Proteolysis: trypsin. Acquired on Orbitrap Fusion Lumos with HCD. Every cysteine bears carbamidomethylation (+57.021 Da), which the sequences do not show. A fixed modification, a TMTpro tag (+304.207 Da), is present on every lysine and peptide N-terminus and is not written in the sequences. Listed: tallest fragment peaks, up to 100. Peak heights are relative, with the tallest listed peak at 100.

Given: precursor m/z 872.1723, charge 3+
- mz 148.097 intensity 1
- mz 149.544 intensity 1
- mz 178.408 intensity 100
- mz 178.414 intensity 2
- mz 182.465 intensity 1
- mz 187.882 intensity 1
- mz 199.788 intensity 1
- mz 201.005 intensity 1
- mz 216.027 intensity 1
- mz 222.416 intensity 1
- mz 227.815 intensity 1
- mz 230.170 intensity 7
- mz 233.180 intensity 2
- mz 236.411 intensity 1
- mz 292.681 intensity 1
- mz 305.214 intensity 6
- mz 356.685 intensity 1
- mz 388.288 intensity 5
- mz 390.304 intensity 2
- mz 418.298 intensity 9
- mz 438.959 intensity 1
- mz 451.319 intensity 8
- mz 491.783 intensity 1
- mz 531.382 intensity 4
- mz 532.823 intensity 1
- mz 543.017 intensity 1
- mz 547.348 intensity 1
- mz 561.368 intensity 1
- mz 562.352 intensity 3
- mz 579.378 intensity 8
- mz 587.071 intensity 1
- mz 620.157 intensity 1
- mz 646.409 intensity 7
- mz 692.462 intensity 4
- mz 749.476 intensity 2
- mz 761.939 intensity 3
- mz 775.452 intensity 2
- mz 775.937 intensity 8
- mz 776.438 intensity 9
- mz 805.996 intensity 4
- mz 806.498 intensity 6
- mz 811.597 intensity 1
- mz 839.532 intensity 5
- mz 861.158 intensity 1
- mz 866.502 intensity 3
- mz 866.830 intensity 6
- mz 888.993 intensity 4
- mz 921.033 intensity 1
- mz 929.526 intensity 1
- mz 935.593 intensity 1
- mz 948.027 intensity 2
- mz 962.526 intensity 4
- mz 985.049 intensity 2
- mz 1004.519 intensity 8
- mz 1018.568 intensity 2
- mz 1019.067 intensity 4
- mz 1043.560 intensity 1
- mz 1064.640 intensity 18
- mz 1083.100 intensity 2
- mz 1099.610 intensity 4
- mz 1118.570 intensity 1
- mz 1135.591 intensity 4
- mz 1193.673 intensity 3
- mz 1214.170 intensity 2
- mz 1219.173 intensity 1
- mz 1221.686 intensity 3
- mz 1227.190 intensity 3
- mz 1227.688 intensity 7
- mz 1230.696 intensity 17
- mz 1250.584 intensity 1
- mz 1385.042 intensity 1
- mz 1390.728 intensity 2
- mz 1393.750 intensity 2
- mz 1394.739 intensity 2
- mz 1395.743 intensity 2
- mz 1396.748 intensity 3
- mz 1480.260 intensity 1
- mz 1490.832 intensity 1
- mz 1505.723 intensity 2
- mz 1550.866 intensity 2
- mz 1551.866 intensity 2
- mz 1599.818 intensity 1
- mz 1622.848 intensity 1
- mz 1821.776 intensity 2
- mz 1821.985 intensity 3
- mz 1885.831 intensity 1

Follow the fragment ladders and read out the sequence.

For precursor m/z 872.1723 and charge 3+: neutral mass 2613.495 Da.

y series, reading in from the C-terminus, initial value water plus a proton (19.018):
y1 451.319: +432.301 = K(+304.21)
y2 579.378: +128.059 = Q
y3 692.462: +113.084 = L/I
y4 839.532: +147.070 = F
y6 1064.640: +225.108 = perhaps P + Q (order unknown)
From the last y ion to the whole peptide (MH+): 1549.86 = an unresolved gap

The b ladder begins at 1.007 (a proton) and is read from the N-terminus:
b1 418.298: +417.291 = L/I with the terminal +304.21
b2 531.382: +113.084 = L/I
b3 646.409: +115.027 = D
b4 775.452: +129.043 = E
b6 1004.519: +229.067 = perhaps D + N (order unknown)
b7 1118.570: +114.051 = N
b8 1550.866: +432.296 = K(+304.21)

Reading, N- to C-terminus: LLDE{229.067}NK{225.108}FLQK (unresolved stretches are given as masses). Any L could be I.

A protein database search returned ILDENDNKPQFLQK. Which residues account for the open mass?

ND weighs 229.070, for the gap of 229.067.
PQ weighs 225.111, for the gap of 225.108.
Peptide mass: 2613.495 Da (calculated).

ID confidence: secure, 99%
Assignments:
  451.319 y1
  579.378 y2
  692.462 y3
  839.532 y4
  1064.640 y6
  532.823 y6++
  805.996 y8++
  985.049 y11++
  418.298 b1
  531.382 b2
  646.409 b3
  775.452 b4
  1004.519 b6
  1118.570 b7
  1550.866 b8
  775.937 b8++
  1018.568 b12++
  561.368 y2-H2O
  562.352 y2-NH3
  390.304 a1
  866.502 parent-NH3+++
  305.214 cleaved tag
  776.438 b8++ iso1
  806.498 y8++ iso1
  866.830 parent-NH3+++ iso1
  1019.067 b12++ iso1
  1551.866 b8 iso1